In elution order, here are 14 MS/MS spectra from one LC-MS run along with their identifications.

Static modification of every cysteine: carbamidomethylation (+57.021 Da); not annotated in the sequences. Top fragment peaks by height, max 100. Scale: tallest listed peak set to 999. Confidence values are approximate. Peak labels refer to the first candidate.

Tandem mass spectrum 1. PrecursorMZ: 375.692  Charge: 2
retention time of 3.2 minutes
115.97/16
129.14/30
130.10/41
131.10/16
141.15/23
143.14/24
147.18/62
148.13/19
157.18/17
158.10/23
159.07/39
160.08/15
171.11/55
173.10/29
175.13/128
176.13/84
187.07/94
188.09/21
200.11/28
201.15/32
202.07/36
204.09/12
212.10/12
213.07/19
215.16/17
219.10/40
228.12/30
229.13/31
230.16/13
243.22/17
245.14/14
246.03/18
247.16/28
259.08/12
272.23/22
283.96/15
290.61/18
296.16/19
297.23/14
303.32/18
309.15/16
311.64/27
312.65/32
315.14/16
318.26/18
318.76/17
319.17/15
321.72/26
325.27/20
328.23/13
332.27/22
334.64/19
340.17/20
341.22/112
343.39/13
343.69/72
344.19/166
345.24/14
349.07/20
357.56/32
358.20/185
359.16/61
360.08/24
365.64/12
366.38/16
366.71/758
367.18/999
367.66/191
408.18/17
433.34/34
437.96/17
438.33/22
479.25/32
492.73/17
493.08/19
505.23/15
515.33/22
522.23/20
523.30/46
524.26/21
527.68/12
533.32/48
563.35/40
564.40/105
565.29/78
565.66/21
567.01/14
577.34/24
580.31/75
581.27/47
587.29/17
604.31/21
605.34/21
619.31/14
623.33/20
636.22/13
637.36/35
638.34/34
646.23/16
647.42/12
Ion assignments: [(129.14, "y1-H2O"), (130.10, "y1-NH3"), (143.14, "a2"), (147.18, "y1"), (171.11, "b2"), (272.23, "b3"), (325.27, "b4-H2O"), (366.71, "precursor-H2O 2+"), (479.25, "y4"), (580.31, "y5"), (604.31, "b6"), (637.36, "y6")]
Top candidate: LGTACTK (0.95)
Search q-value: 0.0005

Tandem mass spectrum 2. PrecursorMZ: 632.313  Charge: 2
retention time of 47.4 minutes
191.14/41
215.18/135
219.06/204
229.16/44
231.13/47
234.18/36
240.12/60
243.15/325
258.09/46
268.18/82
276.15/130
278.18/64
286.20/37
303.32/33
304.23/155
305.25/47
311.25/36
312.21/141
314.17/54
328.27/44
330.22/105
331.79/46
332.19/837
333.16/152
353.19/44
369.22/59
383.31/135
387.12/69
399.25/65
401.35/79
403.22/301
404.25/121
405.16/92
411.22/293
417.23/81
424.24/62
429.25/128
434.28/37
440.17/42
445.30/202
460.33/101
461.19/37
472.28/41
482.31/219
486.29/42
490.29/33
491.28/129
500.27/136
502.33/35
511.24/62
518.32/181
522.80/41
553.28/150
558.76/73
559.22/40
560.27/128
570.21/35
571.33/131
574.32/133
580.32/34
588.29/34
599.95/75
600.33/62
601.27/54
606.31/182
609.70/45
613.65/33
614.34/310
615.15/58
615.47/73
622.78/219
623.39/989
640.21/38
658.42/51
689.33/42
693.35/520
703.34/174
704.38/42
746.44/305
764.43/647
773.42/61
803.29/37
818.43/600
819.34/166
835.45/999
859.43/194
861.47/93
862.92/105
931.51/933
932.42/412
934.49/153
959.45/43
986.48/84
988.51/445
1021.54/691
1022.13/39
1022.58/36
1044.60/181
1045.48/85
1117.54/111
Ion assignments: [(215.18, "a2"), (243.15, "b2"), (278.18, "y2"), (312.21, "b3-H2O"), (330.22, "b3"), (401.35, "a4"), (411.22, "b4-H2O"), (417.23, "y4-NH3"), (429.25, "b4"), (434.28, "y4"), (472.28, "a5"), (482.31, "b5-H2O"), (491.28, "y5"), (500.27, "b5"), (511.24, "y11 2+"), (553.28, "b6-H2O"), (571.33, "b6"), (588.29, "y6-H2O"), (606.31, "y6"), (623.39, "precursor-H2O 2+"), (658.42, "b7"), (693.35, "y7"), (764.43, "y8"), (773.42, "b8"), (818.43, "y9-NH3"), (819.34, "y9-NH3 iso1"), (835.45, "y9"), (859.43, "a10"), (934.49, "y10"), (986.48, "b11"), (1021.54, "y11"), (1117.54, "b12")]
Top candidate: LESVAASDGGVMK (0.99)
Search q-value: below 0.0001

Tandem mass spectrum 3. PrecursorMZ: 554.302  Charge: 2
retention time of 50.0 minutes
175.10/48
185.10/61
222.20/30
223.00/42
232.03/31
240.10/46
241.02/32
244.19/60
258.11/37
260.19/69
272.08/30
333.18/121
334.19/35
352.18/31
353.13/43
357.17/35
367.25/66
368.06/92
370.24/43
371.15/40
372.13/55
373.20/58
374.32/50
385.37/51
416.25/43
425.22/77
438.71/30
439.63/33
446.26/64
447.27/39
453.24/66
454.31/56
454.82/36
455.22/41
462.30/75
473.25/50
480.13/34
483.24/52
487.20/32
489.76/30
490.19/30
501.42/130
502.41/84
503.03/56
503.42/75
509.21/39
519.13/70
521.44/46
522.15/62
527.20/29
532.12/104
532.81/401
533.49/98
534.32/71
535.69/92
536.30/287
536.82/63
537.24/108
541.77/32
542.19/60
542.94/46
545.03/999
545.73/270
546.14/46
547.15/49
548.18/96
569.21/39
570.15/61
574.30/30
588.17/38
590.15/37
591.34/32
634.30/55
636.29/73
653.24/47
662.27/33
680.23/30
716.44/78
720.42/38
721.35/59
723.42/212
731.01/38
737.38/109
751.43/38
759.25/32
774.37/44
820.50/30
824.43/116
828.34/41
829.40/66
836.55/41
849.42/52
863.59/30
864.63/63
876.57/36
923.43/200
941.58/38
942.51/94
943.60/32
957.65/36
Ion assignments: [(185.10, "b2"), (272.08, "b3"), (357.17, "a4"), (367.25, "b4-H2O"), (372.13, "y3"), (473.25, "y4"), (545.03, "precursor-H2O 2+"), (636.29, "y5"), (723.42, "y6"), (923.43, "y8")]
Top candidate: LASLSYTQPK (0.99)
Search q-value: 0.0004

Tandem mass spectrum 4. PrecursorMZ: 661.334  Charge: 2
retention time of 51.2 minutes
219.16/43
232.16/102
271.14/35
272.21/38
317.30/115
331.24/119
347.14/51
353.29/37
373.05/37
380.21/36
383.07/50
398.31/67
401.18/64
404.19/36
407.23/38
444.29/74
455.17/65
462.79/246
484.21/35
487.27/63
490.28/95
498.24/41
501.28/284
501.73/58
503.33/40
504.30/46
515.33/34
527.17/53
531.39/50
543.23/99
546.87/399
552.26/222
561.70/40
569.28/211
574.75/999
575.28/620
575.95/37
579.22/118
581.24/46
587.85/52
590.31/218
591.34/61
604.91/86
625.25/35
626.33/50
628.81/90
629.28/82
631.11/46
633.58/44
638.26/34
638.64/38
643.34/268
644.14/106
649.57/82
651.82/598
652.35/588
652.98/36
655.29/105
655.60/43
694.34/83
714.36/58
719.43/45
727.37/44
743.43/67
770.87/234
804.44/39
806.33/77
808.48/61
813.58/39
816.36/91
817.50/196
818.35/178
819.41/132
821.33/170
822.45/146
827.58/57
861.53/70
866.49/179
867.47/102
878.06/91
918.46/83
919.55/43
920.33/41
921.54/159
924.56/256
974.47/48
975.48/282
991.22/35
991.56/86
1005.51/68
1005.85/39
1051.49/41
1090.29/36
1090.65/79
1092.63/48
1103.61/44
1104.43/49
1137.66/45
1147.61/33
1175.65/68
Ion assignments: [(219.16, "b2"), (232.16, "y2"), (331.24, "y3"), (347.14, "b3"), (404.19, "b4"), (501.28, "y5"), (552.26, "y11 2+"), (590.31, "b6-H2O"), (652.35, "precursor-H2O 2+"), (714.36, "y7"), (821.33, "b8"), (918.46, "y9"), (919.55, "y9 iso1"), (974.47, "b10-NH3"), (975.48, "y10"), (991.56, "b10"), (1090.65, "b11"), (1103.61, "y11"), (1147.61, "b12")]
Top candidate: FAQGGM[+15.9949]NVGIVGR (0.99)
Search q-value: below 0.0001

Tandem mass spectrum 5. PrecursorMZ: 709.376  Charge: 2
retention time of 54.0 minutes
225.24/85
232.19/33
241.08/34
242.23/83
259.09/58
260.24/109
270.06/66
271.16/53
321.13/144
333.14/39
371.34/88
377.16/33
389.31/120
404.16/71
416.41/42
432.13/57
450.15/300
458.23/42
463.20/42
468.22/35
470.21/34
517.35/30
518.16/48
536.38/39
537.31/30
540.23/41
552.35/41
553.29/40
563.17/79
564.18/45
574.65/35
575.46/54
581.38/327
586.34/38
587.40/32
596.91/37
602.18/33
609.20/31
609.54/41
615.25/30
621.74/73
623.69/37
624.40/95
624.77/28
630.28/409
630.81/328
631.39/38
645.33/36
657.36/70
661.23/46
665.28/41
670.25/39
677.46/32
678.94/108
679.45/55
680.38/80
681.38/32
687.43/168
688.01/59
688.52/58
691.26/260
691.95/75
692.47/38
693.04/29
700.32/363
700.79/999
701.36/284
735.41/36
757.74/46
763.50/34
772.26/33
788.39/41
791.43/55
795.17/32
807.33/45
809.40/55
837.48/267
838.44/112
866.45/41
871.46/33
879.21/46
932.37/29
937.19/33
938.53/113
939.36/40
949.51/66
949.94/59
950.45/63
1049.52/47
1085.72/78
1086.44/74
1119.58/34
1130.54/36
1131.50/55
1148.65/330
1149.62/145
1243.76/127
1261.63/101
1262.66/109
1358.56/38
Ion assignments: [(232.19, "y2"), (242.23, "a2"), (333.14, "y3"), (552.35, "b5"), (581.38, "y5"), (609.54, "b6"), (700.79, "precursor-H2O 2+"), (791.43, "y7-H2O"), (837.48, "b8"), (838.44, "b8 iso1"), (866.45, "y8"), (938.53, "b9"), (939.36, "b9 iso1"), (1085.72, "b10"), (1130.54, "y11-H2O"), (1148.65, "y11"), (1149.62, "y11 iso1"), (1243.76, "b12"), (1261.63, "y12")]
Top candidate: RIPNAGVETFTGR (0.99)
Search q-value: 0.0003

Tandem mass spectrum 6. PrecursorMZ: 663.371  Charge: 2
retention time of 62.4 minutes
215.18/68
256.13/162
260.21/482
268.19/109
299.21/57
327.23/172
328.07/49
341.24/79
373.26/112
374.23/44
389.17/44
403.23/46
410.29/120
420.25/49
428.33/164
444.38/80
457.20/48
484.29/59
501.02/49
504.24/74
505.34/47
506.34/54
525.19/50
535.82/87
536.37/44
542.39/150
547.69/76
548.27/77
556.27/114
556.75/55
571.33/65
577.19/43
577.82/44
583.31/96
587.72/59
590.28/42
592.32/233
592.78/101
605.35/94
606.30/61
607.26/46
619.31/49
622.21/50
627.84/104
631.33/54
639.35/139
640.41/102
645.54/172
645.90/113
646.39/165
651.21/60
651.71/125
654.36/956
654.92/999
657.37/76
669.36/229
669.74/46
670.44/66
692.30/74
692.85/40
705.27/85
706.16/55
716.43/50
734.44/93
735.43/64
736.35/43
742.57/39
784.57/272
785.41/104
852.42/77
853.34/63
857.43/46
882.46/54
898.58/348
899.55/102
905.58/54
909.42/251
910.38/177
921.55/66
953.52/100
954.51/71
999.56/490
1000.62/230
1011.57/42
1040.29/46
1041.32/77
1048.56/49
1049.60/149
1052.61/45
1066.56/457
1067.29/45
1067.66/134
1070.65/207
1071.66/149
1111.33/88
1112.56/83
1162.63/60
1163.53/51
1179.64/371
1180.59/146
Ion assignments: [(256.13, "b3"), (260.21, "y2"), (299.21, "a4"), (327.23, "b4"), (373.26, "y3"), (410.29, "b5-H2O"), (428.33, "b5"), (444.38, "y4"), (525.19, "b6-NH3"), (535.82, "y10 2+"), (542.39, "b6"), (592.32, "y11 2+"), (627.84, "y12 2+"), (639.35, "b7-H2O"), (654.36, "precursor-H2O 2+"), (657.37, "b7"), (669.36, "y6"), (784.57, "y7"), (785.41, "y7 iso1"), (882.46, "b9"), (898.58, "y8"), (899.55, "y8 iso1"), (953.52, "b10"), (954.51, "b10 iso1"), (999.56, "y9"), (1000.62, "y9 iso1"), (1048.56, "b11-H2O"), (1049.60, "b11-NH3"), (1052.61, "y10-H2O"), (1066.56, "b11"), (1070.65, "y10"), (1071.66, "y10 iso1"), (1162.63, "b12-NH3"), (1163.53, "b12-NH3 iso1"), (1179.64, "b12"), (1180.59, "b12 iso1")]
Top candidate: AALATNDPQAIIK (0.99)
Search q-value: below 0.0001

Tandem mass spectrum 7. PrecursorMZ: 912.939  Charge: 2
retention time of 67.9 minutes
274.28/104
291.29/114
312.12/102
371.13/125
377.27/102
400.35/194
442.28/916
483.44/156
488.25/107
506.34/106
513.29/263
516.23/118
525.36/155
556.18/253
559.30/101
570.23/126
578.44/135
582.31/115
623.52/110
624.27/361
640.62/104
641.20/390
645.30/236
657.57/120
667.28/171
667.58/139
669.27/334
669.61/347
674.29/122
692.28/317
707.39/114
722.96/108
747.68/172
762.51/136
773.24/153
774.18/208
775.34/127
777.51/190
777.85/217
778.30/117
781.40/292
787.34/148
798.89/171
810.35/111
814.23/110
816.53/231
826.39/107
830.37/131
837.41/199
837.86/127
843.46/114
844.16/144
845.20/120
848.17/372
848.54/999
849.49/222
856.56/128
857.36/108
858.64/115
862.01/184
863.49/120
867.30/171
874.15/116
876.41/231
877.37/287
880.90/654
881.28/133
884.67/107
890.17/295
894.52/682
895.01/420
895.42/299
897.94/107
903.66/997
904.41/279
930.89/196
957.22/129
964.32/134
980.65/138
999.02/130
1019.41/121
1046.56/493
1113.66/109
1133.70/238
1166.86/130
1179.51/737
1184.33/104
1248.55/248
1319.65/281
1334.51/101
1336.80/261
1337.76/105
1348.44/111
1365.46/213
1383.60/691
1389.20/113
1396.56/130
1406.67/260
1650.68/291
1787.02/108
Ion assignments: [(274.28, "y2"), (442.28, "y4"), (488.25, "b5-H2O"), (506.34, "b5"), (559.30, "b6-H2O"), (669.61, "y6"), (674.29, "b7-H2O"), (692.28, "b7"), (816.53, "y7"), (856.56, "y16 2+"), (903.66, "precursor-H2O 2+"), (1046.56, "y9"), (1133.70, "y10"), (1248.55, "y11"), (1319.65, "y12"), (1383.60, "b13"), (1406.67, "y13"), (1650.68, "b16")]
Top candidate: LYAASADSTEM[+15.9949]NLPAVR (0.99)
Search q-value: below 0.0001

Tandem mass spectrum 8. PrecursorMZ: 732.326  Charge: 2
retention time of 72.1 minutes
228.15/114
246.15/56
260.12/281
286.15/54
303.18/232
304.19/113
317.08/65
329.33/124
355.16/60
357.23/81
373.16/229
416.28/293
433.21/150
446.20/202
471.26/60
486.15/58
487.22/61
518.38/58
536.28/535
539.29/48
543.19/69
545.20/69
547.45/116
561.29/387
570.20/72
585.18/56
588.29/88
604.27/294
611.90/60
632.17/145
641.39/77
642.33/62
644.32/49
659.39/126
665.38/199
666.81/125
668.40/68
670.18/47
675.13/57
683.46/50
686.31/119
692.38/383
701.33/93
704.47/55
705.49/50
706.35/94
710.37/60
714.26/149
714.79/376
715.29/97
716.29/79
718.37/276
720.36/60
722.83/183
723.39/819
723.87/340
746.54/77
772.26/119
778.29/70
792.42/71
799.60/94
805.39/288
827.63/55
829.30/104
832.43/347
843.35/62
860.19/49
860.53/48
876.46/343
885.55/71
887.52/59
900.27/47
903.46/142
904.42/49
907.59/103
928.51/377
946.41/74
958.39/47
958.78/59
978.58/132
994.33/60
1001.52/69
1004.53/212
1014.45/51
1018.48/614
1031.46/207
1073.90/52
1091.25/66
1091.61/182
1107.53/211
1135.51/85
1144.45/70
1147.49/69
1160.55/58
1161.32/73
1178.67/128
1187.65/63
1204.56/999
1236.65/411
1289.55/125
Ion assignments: [(228.15, "y2-H2O"), (246.15, "y2"), (260.12, "b2"), (286.15, "y3-NH3"), (303.18, "y3"), (317.08, "b3"), (416.28, "y4"), (446.20, "b4"), (547.45, "y5"), (604.27, "y6 or a5"), (632.17, "b5"), (666.81, "y12 2+"), (701.33, "y7-NH3"), (718.37, "y7"), (723.39, "precursor-H2O 2+"), (832.43, "y8"), (843.35, "b7-NH3"), (900.27, "b8-NH3"), (1001.52, "y9-NH3"), (1018.48, "y9"), (1031.46, "b9-NH3"), (1144.45, "b10-NH3"), (1147.49, "y10"), (1204.56, "y11"), (1289.55, "b12")]
Top candidate: MQGEWNNGMLGAR (0.99)
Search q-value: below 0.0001

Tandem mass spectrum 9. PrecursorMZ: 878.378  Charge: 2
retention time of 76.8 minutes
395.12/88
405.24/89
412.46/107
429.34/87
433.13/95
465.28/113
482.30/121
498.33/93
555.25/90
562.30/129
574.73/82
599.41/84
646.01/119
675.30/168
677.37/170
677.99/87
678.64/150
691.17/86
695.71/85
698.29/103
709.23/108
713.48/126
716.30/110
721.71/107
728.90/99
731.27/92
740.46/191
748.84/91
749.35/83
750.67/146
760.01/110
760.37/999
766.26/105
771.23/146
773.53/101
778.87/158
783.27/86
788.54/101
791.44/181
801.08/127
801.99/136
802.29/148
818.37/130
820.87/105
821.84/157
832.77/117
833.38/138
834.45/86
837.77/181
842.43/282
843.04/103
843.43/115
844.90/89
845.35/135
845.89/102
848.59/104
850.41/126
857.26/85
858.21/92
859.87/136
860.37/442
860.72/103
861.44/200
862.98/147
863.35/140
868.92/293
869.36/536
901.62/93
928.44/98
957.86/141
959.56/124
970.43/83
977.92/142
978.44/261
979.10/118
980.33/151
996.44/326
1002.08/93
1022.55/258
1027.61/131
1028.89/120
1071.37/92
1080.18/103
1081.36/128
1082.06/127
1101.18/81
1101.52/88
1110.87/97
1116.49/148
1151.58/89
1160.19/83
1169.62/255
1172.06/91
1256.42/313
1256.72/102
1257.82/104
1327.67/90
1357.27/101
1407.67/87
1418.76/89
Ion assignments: [(429.34, "b6"), (482.30, "b7-H2O"), (716.30, "b9-H2O"), (760.37, "y7"), (863.35, "b10-H2O"), (869.36, "precursor-H2O 2+"), (978.44, "b11-H2O"), (996.44, "b11"), (1022.55, "y9"), (1169.62, "y10"), (1256.42, "y11"), (1327.67, "y12"), (1407.67, "b15")]
Top candidate: GGAGADASFFDPENASSR (0.90)
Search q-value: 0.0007

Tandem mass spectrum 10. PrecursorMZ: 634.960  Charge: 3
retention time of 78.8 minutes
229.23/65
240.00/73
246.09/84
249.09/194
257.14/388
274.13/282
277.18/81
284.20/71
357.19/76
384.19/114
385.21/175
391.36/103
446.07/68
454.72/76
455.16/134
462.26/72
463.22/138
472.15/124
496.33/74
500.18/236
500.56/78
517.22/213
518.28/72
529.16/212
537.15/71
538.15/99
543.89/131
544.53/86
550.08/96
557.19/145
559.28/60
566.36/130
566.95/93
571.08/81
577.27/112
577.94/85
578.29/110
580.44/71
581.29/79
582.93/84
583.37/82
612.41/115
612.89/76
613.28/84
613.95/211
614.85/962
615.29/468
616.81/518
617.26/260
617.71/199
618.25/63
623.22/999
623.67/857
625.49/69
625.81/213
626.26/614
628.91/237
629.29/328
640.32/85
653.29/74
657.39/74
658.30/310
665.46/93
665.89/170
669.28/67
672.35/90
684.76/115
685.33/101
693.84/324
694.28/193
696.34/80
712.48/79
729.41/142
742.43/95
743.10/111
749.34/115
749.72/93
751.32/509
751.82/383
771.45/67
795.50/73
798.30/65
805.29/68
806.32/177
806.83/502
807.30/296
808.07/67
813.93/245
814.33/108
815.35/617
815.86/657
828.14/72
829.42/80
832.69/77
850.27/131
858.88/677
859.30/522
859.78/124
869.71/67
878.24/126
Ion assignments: [(246.09, "a2"), (274.13, "b2"), (277.18, "y2-NH3"), (384.19, "b3-H2O"), (385.21, "b3-NH3"), (391.36, "y3"), (455.16, "b8 2+"), (500.18, "b4-NH3"), (517.22, "b4"), (518.28, "b4 iso1"), (538.15, "y4 or y14-H2O 3+"), (566.36, "y9 2+"), (614.85, "y10 2+"), (626.26, "b11 2+"), (629.29, "precursor-H2O 3+"), (665.46, "y11 2+"), (693.84, "y12 2+"), (751.82, "y13 2+"), (815.86, "y14 2+"), (858.88, "y15 2+")]
Top candidate: WSQDGTPHQDVNFPFK (0.99)
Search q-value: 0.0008

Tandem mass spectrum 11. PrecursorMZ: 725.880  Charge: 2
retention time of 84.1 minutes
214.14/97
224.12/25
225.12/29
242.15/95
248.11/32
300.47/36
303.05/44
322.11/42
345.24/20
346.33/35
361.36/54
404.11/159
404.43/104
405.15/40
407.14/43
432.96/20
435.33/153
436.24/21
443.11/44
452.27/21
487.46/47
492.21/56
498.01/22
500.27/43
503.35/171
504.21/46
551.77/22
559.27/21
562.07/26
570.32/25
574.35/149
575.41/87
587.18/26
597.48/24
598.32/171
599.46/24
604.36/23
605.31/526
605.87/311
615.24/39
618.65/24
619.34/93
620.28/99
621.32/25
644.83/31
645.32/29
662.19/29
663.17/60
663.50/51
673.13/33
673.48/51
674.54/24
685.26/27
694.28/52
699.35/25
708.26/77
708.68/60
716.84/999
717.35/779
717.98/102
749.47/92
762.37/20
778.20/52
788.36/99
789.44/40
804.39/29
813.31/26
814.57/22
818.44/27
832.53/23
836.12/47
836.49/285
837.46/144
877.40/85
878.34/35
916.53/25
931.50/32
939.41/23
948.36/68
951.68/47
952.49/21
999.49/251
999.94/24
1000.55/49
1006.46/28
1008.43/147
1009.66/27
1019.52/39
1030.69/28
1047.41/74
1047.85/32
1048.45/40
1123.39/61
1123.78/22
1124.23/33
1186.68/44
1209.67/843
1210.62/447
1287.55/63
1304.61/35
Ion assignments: [(214.14, "a2"), (224.12, "b2-H2O"), (225.12, "b2-NH3"), (242.15, "b2"), (248.11, "y2"), (322.11, "b3-NH3"), (361.36, "y3"), (435.33, "b4-NH3"), (436.24, "b4-NH3 iso1"), (452.27, "b4"), (492.21, "y4"), (598.32, "b5-NH3"), (599.46, "b5-NH3 iso1"), (605.31, "y10 2+"), (620.28, "y5"), (621.32, "y5 iso1"), (716.84, "precursor-H2O 2+"), (749.47, "y6"), (818.44, "y7-H2O"), (836.49, "y7"), (837.46, "y7 iso1"), (931.50, "a8"), (999.49, "y8"), (1186.68, "b10-NH3"), (1209.67, "y10"), (1210.62, "y10 iso1")]
Top candidate: QLPLYSEQMLTK (0.99)
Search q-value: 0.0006

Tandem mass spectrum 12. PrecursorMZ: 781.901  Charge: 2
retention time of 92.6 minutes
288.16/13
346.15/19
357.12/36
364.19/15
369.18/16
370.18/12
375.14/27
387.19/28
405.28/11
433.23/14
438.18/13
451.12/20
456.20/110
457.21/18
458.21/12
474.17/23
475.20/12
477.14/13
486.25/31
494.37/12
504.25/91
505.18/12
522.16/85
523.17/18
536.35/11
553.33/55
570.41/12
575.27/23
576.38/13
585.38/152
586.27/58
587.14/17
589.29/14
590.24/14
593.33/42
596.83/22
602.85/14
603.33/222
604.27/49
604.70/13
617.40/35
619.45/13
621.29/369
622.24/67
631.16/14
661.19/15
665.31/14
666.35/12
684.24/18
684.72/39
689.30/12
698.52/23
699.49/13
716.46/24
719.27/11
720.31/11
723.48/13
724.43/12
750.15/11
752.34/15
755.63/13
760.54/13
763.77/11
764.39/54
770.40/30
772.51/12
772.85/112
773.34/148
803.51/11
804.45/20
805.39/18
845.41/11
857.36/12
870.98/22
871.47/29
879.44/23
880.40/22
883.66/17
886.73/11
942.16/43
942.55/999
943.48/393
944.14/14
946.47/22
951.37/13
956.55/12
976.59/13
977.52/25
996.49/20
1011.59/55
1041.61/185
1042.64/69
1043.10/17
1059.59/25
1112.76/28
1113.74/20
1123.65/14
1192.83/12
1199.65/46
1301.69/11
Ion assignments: [(375.14, "y3"), (451.12, "b4"), (486.25, "y4-H2O"), (504.25, "y4 or b5-H2O"), (522.16, "b5"), (523.17, "b5 iso1"), (593.33, "a6"), (603.33, "b6-H2O"), (617.40, "y5"), (621.29, "b6"), (622.24, "b6 iso1"), (716.46, "y6"), (772.85, "precursor-H2O 2+"), (942.55, "y8"), (943.48, "y8 iso1"), (946.47, "b9"), (1041.61, "y9"), (1042.64, "y9 iso1"), (1059.59, "b10"), (1112.76, "y10"), (1113.74, "y10 iso1"), (1199.65, "y11")]
Top candidate: FSESAVPEVIELSR (0.99)
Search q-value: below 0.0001

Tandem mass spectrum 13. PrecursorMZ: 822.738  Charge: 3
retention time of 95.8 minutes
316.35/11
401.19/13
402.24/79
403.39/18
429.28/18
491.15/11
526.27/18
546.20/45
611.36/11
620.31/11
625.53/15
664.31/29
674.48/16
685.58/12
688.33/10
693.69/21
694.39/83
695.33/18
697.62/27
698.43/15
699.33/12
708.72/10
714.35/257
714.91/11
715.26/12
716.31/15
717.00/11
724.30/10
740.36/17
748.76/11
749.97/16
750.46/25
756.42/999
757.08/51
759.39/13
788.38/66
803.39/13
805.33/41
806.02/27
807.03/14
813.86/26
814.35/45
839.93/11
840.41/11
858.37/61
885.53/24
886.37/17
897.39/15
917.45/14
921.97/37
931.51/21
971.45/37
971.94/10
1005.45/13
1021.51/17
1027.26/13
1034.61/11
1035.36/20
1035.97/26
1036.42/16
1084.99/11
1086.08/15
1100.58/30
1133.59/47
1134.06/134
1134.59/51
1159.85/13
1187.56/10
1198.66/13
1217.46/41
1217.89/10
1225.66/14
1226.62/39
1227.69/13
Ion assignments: [(402.24, "y7 2+"), (756.42, "y20 3+"), (1035.36, "y18 2+"), (1133.59, "y20 2+")]
Top candidate: SLPVEVDDDGLKTM[+15.9949]FEPYGPIK (0.90)
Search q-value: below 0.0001

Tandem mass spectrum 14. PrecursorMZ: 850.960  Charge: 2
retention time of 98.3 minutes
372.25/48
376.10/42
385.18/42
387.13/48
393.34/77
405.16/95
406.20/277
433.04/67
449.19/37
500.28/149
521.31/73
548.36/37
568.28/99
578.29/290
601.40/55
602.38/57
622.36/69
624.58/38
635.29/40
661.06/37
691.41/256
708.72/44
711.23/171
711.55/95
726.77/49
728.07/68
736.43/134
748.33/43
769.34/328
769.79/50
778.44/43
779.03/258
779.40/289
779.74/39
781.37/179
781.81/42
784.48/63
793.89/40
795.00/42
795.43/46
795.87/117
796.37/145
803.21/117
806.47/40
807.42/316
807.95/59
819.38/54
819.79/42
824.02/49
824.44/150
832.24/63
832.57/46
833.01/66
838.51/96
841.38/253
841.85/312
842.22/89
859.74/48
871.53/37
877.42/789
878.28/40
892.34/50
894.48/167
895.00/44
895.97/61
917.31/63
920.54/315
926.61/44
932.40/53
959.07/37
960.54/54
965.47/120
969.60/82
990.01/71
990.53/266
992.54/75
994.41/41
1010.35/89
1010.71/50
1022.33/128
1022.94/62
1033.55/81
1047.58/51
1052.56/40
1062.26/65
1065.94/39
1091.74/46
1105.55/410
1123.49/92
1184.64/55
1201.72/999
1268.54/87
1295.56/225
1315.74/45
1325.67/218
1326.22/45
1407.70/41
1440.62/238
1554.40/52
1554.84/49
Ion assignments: [(372.25, "b3"), (500.28, "b4"), (521.31, "y4"), (601.40, "y11 2+"), (622.36, "y5"), (736.43, "y6"), (781.37, "b7"), (807.42, "y7"), (841.85, "precursor-H2O 2+"), (877.42, "b8-NH3"), (878.28, "b8-NH3 iso1"), (894.48, "b8"), (920.54, "y8"), (965.47, "b9"), (1033.55, "y9"), (1184.64, "y11-NH3"), (1201.72, "y11"), (1554.84, "b14")]
Top candidate: LEEQPALLANTNFLK (0.99)
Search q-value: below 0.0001

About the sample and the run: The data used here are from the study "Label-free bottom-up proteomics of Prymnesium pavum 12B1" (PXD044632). Species: Prymnesium parvum. Bottom-up label-free proteomics of the haptophyte alga Prymnesium parvum strain 12B1, aimed at finding tryptic peptides that confirm expression of the putative giant PKZILLA polyketide synthase proteins. One cell pellet was digested and injected three times as technical replicates. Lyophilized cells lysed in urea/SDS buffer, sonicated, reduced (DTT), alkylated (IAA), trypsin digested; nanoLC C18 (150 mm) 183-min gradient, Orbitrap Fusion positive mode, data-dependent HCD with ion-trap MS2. Conditions of this sample: strain: 12B1; material: lyophilized cell pellet; extract: tryptic peptides (urea/SDS lysate). Proteolysis was carried out with trypsin. Spectra were acquired by CID fragmentation; the instrument was Orbitrap Fusion. MS2 resolution: low (0.5 m/z tolerance).